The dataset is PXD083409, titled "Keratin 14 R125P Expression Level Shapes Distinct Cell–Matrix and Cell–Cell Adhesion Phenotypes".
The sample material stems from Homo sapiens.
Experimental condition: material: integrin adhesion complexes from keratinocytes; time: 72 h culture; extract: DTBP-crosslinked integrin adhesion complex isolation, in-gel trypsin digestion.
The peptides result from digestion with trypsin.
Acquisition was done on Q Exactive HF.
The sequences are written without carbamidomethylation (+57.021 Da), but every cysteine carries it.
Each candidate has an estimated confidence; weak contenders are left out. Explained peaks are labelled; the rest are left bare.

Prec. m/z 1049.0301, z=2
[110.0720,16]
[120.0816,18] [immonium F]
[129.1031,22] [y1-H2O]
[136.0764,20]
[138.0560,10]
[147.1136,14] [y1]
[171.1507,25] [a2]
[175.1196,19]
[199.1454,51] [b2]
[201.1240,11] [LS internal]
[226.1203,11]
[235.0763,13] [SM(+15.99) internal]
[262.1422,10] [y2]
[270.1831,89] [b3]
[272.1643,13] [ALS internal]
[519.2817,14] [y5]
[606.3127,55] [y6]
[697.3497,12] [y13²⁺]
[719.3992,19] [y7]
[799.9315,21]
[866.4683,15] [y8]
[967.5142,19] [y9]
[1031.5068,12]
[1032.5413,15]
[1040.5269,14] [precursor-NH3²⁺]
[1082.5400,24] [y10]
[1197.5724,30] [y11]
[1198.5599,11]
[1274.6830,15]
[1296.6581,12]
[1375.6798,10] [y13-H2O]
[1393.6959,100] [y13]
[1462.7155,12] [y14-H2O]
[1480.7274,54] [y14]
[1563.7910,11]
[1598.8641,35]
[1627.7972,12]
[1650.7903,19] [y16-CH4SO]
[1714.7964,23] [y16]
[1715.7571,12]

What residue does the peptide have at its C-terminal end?
Lysine, i.e. K.

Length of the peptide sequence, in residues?
A total of 20 residues.

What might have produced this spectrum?
VVALSM(+15.99)SPVDDTFISGSLDK
Reliability: confident

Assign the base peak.
At m/z 1393.6959 the ion is y13, which denotes the last 13 residues (PVDDTFISGSLDK), charge 1+.